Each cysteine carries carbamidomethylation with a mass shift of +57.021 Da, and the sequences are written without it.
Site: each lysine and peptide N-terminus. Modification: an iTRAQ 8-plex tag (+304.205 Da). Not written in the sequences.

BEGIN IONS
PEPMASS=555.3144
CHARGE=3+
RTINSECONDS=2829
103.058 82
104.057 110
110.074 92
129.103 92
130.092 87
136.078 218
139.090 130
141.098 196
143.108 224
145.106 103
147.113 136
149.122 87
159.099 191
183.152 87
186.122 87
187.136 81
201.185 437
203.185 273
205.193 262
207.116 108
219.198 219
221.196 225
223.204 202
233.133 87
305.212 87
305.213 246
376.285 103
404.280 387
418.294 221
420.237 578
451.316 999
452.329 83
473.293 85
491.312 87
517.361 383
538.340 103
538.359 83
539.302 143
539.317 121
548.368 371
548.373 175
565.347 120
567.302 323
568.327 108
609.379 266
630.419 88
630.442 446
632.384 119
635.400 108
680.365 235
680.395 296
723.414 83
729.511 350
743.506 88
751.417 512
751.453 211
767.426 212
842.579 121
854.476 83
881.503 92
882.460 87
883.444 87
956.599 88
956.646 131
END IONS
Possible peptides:
- DFLAMFSPK (confidence 99%)
Mass error: -3.1 ppm; Matched intensity: 27%; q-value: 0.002; Order not fixed by the main ion series: none
Fragment matches:
- y1, 451.316
- y2, 548.373
- y3, 635.400
- b1, 420.237
- b2, 567.302
- b3, 680.395
- b4, 751.417
- b5, 882.460
- a2, 539.317
- a5, 854.476
- cleaved tag, 305.212

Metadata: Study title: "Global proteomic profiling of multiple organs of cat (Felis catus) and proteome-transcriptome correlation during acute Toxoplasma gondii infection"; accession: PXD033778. Organism: Felis catus. Conditions of this sample: time: 7 days post-infection. Digestion enzyme: trypsin. Run on TripleTOF 5600.